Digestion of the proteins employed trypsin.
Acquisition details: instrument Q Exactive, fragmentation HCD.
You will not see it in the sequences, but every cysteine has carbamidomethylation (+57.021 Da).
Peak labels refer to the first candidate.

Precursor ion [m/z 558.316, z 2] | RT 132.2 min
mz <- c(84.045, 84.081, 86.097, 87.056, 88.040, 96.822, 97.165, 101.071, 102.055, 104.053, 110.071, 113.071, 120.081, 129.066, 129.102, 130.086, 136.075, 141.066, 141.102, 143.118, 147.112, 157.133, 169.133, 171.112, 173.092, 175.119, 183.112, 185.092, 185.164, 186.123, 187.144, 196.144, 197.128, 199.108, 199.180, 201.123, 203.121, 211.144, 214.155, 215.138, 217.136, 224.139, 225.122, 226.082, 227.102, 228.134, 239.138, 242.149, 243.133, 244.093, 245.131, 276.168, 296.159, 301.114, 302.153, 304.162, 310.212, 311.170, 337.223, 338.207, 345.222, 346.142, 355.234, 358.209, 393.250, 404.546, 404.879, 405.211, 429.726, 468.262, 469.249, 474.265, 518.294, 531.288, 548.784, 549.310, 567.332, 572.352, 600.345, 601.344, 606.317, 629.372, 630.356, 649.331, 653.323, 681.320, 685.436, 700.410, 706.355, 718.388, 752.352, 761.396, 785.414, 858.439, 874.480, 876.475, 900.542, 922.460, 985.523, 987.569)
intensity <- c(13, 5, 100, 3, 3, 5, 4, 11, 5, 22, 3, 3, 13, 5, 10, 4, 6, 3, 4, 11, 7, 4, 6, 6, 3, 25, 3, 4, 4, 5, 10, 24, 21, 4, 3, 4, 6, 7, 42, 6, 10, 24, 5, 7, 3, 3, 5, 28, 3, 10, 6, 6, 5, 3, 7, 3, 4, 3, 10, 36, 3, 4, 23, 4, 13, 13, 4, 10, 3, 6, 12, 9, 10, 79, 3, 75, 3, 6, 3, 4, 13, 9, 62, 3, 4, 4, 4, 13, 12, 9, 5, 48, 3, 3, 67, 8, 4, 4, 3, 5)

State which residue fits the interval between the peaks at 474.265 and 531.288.
The residue mass of glycine (G) is 57.021, which matches the gap of 57.023.

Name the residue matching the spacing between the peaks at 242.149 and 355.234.
Between the peaks lies a gap of 113.085, matching leucine or isoleucine (L/I), for which the residue mass is 113.084.

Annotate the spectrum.
y1+ +R = 175.119, y2+ +E = 304.162, y4+ +GI = 474.265, y5+ +G = 531.288, y6+ +V = 630.356, y7+ +M = 761.396, y8+ +L = 874.480, y9+ +L = 987.569, b2+ +QL = 242.149, b3+ +L = 355.234, b2-H2O+ = 224.139, b2-NH3+ = 225.122, b3-H2O+ = 337.223, b3-NH3+ = 338.207, b4-H2O+ = 468.262, b4-NH3+ = 469.249, b5-H2O+ = 567.332, a1+ = 101.071, a2+ = 214.155, precursor-H2O++ = 549.310, int(IE-CO) = 215.138, int(LM-CO) = 217.136, int(GGI) = 228.134, int(IE) = 243.133, int(LM) = 245.131, imm(E-H2O) = 84.045, imm(L/I) = 86.097, imm(E) = 102.055, imm(M) = 104.053

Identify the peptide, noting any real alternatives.
QLLMVGGIER, probability 99%
Looks chimeric with: GIMLAGGGALVR, charge 2, m/z 557.82; its peaks: b2+ = 171.112, b3+ = 302.153, y6+ = 572.352, y7+ = 629.372, y8+ = 700.410